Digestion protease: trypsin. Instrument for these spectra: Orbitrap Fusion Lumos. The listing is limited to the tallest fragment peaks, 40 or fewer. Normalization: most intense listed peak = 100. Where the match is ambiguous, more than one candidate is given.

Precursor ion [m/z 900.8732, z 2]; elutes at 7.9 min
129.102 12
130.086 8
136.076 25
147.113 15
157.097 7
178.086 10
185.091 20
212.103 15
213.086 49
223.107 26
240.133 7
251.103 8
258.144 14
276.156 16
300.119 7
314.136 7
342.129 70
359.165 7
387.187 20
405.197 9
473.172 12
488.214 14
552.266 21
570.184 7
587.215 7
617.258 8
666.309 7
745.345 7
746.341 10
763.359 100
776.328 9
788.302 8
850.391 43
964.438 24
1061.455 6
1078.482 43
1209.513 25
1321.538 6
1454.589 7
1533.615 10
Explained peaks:
ion	m/z
y1 +K	147.113
y2 +E	276.156
y3 +E	405.197
y4 +F	552.266
y5 +N	666.309
y6 +P	763.359
y7 +S	850.391
y8 +N	964.438
y9 +N	1078.482
y10 +M	1209.513
b2 +YS	251.103
y1-H2O	129.102
y1-NH3	130.086
y2-H2O	258.144
y3-H2O	387.187
y6-H2O	745.345
y6-NH3	746.341
y9-NH3	1061.455
y11-NH3	1321.538
y13-NH3	1533.615
a2	223.107
internal SP-CO	157.097
internal SP	185.091
internal PN	212.103
internal PD	213.086
internal SPD	300.119
internal PDE	342.129
internal PDEM	473.172
internal PNFE	488.214
internal PDEMN	587.215
internal PNFEE	617.258
Imm-Y	136.076
Sequence: YSPDEMNNSPNFEEK
Posterior probability: 99%
Chemical formula: C76H109N19O30S; Backbone bonds with an ion: 11 of 14; Neutral mass: 1799.732 Da